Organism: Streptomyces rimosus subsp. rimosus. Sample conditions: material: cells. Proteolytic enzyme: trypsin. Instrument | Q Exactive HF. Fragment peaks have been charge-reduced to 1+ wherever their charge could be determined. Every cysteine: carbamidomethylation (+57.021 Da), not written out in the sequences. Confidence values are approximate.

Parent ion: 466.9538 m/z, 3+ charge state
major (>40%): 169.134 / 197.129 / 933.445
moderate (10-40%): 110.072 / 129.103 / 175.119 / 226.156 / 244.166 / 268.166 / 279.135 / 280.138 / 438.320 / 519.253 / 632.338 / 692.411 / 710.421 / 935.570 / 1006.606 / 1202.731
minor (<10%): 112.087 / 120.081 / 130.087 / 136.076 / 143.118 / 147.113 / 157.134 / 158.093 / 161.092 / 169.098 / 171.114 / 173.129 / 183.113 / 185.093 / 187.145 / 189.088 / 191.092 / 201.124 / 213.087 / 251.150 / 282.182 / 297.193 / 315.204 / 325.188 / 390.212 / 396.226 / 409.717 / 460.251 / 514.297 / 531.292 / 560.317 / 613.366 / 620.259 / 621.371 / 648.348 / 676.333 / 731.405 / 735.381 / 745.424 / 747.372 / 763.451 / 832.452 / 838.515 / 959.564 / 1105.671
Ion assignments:
- 169.134: a2
- 197.129: b2
- 710.421: y7
- 1006.606: y10
- 935.570: y9
- 244.166: y2
- 1202.731: y12
- 129.103: y1-H2O
- 226.156: y2-H2O
- 268.166: internal PVA
- 838.515: y8
- 147.113: y1
- 1105.671: y11
- 297.193: y3-H2O
- 169.098: internal AP
- 325.188: internal PVQ
- 171.114: internal VA
- 396.226: internal PVQA
- 143.118: internal VA-CO
- 613.366: y6
- 514.297: y5
- 621.371: internal PKPVQA
- 315.204: y3
- 130.087: y1-NH3
Candidate sequences:
  PVPVAPKPVQAAPK [almost certain]
Monoisotopic mass: 1397.8395 Da; Matched intensity: 59%; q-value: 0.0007; Source protein: Linear gramicidin synthase subunit B (lgrB1, A0ABY3YSQ8); Location: 524-537